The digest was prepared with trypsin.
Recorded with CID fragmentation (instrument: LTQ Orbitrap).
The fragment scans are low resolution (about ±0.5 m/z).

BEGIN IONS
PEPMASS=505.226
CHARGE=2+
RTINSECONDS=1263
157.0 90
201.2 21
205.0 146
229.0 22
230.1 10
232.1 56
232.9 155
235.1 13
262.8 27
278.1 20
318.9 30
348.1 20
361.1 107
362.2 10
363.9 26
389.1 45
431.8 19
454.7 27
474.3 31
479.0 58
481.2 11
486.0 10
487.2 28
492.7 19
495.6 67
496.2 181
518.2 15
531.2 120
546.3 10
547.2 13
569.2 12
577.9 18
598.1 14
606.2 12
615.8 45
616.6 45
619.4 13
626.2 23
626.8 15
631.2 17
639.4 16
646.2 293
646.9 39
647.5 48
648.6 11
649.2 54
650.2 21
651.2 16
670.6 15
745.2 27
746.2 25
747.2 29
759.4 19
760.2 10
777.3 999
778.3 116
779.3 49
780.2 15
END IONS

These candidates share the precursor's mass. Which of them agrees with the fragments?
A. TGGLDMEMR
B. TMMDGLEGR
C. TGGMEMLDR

It is B, TMMDGLEGR.

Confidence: confident, 99%
What each peak is:
| m/z | ion |
|---|---|
| 157.0 | y1-H2O+ |
| 205.0 | a2+ |
| 232.1 | y2+ |
| 232.9 | b2+ |
| 361.1 | y3+ |
| 362.2 | y3+ 13C |
| 363.9 | b3+ |
| 389.1 | y7++ |
| 454.7 | y8++ |
| 474.3 | y4+ |
| 479.0 | b4+ |
| 496.2 | precursor-H2O++ |
| 531.2 | y5+ |
| 646.2 | y6+ |
| 649.2 | b6+ |
| 650.2 | b6+ 13C |
| 777.3 | y7+ |